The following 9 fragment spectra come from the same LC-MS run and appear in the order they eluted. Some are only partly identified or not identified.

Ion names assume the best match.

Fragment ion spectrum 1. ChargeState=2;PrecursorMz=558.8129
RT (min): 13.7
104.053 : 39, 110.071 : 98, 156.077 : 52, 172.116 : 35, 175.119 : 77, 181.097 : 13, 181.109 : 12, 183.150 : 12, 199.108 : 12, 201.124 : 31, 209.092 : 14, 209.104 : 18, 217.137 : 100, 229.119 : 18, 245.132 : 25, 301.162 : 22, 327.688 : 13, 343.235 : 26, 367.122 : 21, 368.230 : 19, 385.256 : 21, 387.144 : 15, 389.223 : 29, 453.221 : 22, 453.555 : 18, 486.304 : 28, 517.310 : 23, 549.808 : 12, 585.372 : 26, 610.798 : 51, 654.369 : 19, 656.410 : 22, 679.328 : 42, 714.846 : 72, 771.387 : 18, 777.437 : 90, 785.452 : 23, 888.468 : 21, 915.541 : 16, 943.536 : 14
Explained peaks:
y1 +H	156.077
y7	777.437
y7++	389.223
y2-H2O	209.104
b2-H2O	209.092
b9-H2O	943.536
a2	199.108
parent-H2O++	549.808
imm H	110.071
Matches:
1. EPIPVRPTAH - 50%
2. another sequence or form - 50%

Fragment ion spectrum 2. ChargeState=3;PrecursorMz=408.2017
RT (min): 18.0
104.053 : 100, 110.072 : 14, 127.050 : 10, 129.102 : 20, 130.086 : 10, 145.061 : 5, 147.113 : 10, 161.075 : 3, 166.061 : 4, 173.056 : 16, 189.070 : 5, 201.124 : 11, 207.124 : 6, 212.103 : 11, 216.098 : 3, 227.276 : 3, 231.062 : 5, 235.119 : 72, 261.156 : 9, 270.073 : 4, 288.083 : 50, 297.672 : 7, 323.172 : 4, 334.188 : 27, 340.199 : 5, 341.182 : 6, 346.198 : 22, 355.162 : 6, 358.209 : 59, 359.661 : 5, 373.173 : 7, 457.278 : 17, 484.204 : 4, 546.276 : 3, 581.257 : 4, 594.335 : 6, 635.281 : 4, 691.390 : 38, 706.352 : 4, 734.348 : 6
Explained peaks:
y1 +K	147.113
y2 +N	261.156
y3 +P	358.209
y4 +V	457.278
y5 +H	594.335
y5++	297.672
y6 +P	691.390
y6++	346.198
y10++	546.276
b2 +MG	189.070
y1-H2O	129.102
y1-NH3	130.086
y3-H2O	340.199
y3-NH3	341.182
a2	161.075
internal GD-CO	145.061
internal GD	173.056
internal PH-CO	207.124
internal PN	212.103
internal DD	231.062
internal PH	235.119
internal GDD	288.083
internal PHV	334.188
imm M	104.053
imm H	110.072
Matches:
1. MGDDIPHVPNK - 99%
Precursor error: +1.7 ppm
Share of listed intensity explained: 87%
Bond coverage: 8 of 10
Specificity: one end was not made by the enzyme
Order taken from the database: D3-I5

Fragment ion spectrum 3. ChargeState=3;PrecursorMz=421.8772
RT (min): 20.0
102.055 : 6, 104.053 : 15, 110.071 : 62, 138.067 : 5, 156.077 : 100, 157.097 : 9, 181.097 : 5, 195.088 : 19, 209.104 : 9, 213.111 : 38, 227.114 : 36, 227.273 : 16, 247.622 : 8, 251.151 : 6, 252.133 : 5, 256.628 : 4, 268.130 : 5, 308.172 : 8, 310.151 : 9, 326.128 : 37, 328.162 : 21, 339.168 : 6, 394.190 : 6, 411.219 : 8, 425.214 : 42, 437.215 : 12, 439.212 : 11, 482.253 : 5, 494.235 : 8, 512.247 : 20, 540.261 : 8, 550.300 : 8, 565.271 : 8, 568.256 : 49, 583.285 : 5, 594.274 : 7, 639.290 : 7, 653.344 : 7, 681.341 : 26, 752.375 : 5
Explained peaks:
y1 +H	156.077
y2 +A	227.114
y3 +T	328.162
y4 +P	425.214
y4++	213.111
y5 +S	512.247
y5++	256.628
y6 +A	583.285
b3 +MGH	326.128
b4 +I	439.212
b5 +E	568.256
b6 +L	681.341
b7 +A	752.375
y1-H2O	138.067
y2-H2O	209.104
y3-H2O	310.151
y5-H2O	494.235
y5-H2O++	247.622
y6-H2O	565.271
a4	411.219
a5	540.261
a6	653.344
internal GH	195.088
internal HI	251.151
internal GHI	308.172
internal GHIE	437.215
imm E	102.055
imm M	104.053
imm H	110.071
Matches:
1. MGHIELASPTAH - 99%
Precursor error: +1.6 ppm
Share of listed intensity explained: 88%
Bond coverage: 9 of 11
Specificity: one end was not made by the enzyme
Order taken from the database: M1-H3

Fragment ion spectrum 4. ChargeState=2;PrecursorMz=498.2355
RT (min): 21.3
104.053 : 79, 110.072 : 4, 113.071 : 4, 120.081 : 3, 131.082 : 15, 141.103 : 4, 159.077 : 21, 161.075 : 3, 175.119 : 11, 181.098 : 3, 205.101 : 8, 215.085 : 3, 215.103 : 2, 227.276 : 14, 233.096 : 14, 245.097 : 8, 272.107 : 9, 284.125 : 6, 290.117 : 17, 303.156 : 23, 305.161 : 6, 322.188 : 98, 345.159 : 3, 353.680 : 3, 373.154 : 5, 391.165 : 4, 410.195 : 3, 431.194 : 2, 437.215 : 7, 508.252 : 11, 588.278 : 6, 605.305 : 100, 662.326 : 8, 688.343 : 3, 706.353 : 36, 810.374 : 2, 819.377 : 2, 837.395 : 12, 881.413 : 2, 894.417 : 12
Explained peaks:
y1 +R	175.119
y2 +F	322.188
y3 +D	437.215
y4 +A	508.252
y5 +P	605.305
y5++	303.156
y6 +T	706.353
y6++	353.680
y7 +M	837.395
y8 +G	894.417
b2 +TG	159.077
b3 +M	290.117
b4 +T	391.165
y2-NH3	305.161
y5-NH3	588.278
y6-H2O	688.343
y7-H2O	819.377
y7-H2O++	410.195
b3-H2O	272.107
b4-H2O	373.154
a2	131.082
internal MT-CO	205.101
internal MT-H2O	215.085
internal MT	233.096
internal PAD	284.125
internal PADF	431.194
imm M	104.053
imm F	120.081
Matches:
1. TGMTPADFR - 99%
Precursor error: +2.2 ppm
Share of listed intensity explained: 90%
Bond coverage: 8 of 8
Specificity: one end was not made by the enzyme
Order taken from the database: none

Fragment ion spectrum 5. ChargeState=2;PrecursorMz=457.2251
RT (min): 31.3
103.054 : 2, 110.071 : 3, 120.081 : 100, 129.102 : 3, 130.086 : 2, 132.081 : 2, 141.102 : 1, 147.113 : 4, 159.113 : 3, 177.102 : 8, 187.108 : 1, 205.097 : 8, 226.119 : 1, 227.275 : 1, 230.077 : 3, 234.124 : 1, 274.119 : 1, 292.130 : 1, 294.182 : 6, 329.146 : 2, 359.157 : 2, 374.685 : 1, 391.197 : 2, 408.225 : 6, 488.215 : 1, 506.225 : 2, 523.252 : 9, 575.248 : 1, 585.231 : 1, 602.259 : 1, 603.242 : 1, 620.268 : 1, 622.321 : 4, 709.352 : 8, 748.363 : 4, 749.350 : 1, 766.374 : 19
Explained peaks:
y1 +K	147.113
y2 +F	294.182
y3 +N	408.225
y4 +D	523.252
y5 +V	622.321
y6 +S	709.352
y7 +G	766.374
b2 +FG	205.097
b3 +S	292.130
b4 +V	391.197
b5 +D	506.225
b6 +N	620.268
y1-H2O	129.102
y1-NH3	130.086
y7-H2O	748.363
y7-NH3	749.350
y7-H2O++	374.685
b3-H2O	274.119
b5-H2O	488.215
b6-H2O	602.259
b6-NH3	603.242
a2	177.102
internal SV-CO	159.113
internal SV	187.108
internal DN	230.077
internal VDN	329.146
internal GSVD	359.157
imm F	120.081
Matches:
1. FGSVDNFK - 99%
Precursor error: +1.7 ppm
Share of listed intensity explained: 93%
Bond coverage: 7 of 7
Specificity: one end was not made by the enzyme
Order taken from the database: none

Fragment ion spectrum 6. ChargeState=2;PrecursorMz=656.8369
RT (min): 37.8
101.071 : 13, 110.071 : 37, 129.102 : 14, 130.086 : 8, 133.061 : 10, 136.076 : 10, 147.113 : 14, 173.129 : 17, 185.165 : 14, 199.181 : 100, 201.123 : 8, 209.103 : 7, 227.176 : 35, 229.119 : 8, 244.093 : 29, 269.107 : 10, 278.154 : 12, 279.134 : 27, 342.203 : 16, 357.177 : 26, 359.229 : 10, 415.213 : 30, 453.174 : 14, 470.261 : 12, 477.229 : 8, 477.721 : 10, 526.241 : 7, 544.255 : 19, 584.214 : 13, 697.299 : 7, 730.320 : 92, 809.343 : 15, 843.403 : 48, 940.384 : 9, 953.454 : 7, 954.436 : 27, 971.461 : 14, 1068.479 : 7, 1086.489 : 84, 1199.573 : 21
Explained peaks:
y1 +K	147.113
y2 +M	278.154
y3 +H	415.213
y4 +E	544.255
y6 +GE	730.320
y7 +L	843.403
y8 +Q	971.461
y9 +D	1086.489
y10 +L	1199.573
b2 +IL	227.176
b3 +D	342.203
b4 +Q	470.261
y1-H2O	129.102
y1-NH3	130.086
y4-H2O	526.241
y8-H2O	953.454
y8-NH3	954.436
y8-H2O++	477.229
y8-NH3++	477.721
y9-H2O	1068.479
a2	199.181
internal LD-CO	201.123
internal LD	229.119
internal DQ	244.093
internal HM	269.107
internal LDQ	357.177
internal GEEH	453.174
imm Q	101.071
imm H	110.071
Matches:
1. ILDQLGEEHMK - 90%
Precursor error: +7.6 ppm
Share of listed intensity explained: 84%
Bond coverage: 9 of 10
Specificity: one end was not made by the enzyme
Order taken from the database: G6-E7

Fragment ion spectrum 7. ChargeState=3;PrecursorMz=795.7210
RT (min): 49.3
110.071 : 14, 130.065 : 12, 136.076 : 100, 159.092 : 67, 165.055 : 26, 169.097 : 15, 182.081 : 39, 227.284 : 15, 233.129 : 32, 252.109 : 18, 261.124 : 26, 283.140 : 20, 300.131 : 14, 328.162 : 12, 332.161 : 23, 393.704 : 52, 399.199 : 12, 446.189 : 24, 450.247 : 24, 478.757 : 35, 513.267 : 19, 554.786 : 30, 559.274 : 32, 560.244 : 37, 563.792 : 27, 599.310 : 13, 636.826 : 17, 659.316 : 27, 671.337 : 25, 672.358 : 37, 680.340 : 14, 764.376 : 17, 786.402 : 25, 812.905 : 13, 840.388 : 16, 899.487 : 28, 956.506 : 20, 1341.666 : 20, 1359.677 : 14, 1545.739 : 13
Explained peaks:
y1 +Y	182.081
y8	840.388
b2 +NH	252.109
b4 +GH	446.189
b5 +I	559.274
b6 +I	672.358
b7 +N	786.402
b7++	393.704
b8 +I	899.487
b8++	450.247
b9 +G	956.506
b9++	478.757
b13++	636.826
b14 +S	1359.677
b14++	680.340
b10-H2O++	513.267
b11-H2O++	563.792
b12-H2O++	599.310
b14-H2O	1341.666
b14-H2O++	671.337
b15-H2O++	764.376
b16-H2O++	812.905
internal PY-CO	233.129
internal PY	261.124
internal AGGN	300.131
internal GGNV	328.162
internal PYA	332.161
internal PYAGGN	560.244
imm H	110.071
imm Y	136.076
imm W	159.092
Matches:
1. NHGHIINIGSTAGSWPYAGGNVY - 99%
Precursor error: +4.8 ppm
Share of listed intensity explained: 83%
Bond coverage: 11 of 22
Specificity: one end was not made by the enzyme
Order taken from the database: N1-H2, G3-H4, S10-G13, P16-V22

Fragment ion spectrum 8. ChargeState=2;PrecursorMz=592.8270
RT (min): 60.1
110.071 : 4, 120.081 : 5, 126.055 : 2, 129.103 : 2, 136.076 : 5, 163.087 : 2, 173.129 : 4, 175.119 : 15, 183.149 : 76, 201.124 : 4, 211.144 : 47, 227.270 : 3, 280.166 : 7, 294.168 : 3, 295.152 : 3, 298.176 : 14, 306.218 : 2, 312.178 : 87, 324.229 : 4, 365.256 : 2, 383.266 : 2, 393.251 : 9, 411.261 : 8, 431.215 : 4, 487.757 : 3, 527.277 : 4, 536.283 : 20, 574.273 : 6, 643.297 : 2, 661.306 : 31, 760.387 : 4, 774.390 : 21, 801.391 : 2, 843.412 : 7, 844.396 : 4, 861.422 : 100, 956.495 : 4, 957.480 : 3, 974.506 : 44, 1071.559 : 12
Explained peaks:
y1 +R	175.119
y2 +H	312.178
y4 +FD	574.273
y5 +S	661.306
y6 +L	774.390
y7 +S	861.422
y7++	431.215
y8 +I	974.506
y8++	487.757
y9 +P	1071.559
y9++	536.283
b2 +LP	211.144
b3 +I	324.229
b4 +S	411.261
y2-H2O	294.168
y2-NH3	295.152
y5-H2O	643.297
y7-H2O	843.412
y7-NH3	844.396
y8-H2O	956.495
y8-NH3	957.480
y9-H2O++	527.277
b3-H2O	306.218
b4-H2O	393.251
a2	183.149
a4	383.266
internal IS-CO	173.129
internal IS	201.124
internal PIS-H2O	280.166
internal PIS	298.176
imm H	110.071
imm F	120.081
Matches:
1. LPISLSFDHR - 99%
Precursor error: +3.8 ppm
Share of listed intensity explained: 96%
Bond coverage: 8 of 9
Specificity: one end was not made by the enzyme
Order taken from the database: F7-D8

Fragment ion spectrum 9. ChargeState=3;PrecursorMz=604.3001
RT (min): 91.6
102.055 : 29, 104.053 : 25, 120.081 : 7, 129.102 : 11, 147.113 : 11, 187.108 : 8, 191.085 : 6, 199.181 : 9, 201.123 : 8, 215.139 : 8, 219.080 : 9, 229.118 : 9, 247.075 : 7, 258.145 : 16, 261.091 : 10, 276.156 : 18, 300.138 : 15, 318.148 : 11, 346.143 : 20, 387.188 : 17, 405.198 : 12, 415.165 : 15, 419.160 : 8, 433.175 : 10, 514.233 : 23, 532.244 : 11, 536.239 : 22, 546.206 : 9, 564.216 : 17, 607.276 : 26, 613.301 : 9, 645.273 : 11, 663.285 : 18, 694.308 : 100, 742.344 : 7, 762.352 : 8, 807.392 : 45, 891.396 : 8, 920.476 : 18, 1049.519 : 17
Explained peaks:
y1 +K	147.113
y2 +E	276.156
y3 +E	405.198
y4 +M	536.239
y5 +A	607.276
y6 +S	694.308
y7 +I	807.392
y8 +L	920.476
y9 +E	1049.519
b2 +MS	219.080
b3 +V	318.148
b5 +MD	564.216
b6 +V	663.285
b7 +V	762.352
b8 +E	891.396
y1-H2O	129.102
y2-H2O	258.145
y3-H2O	387.188
b3-H2O	300.138
b5-H2O	546.206
b6-H2O	645.273
a2	191.085
internal SV	187.108
internal IS	201.123
internal VE	229.118
internal MD	247.075
internal ME	261.091
internal VMD	346.143
internal SAME	419.160
internal SVMD	433.175
imm E	102.055
imm M	104.053
Matches:
1. MSVMDVVELISAMEEK - 90%
Precursor error: +12.3 ppm
Share of listed intensity explained: 86%
Bond coverage: 13 of 15
Specificity: one end was not made by the enzyme
Order taken from the database: M1-S2, M4-D5

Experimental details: enzyme=trypsin. Fragmented by HCD.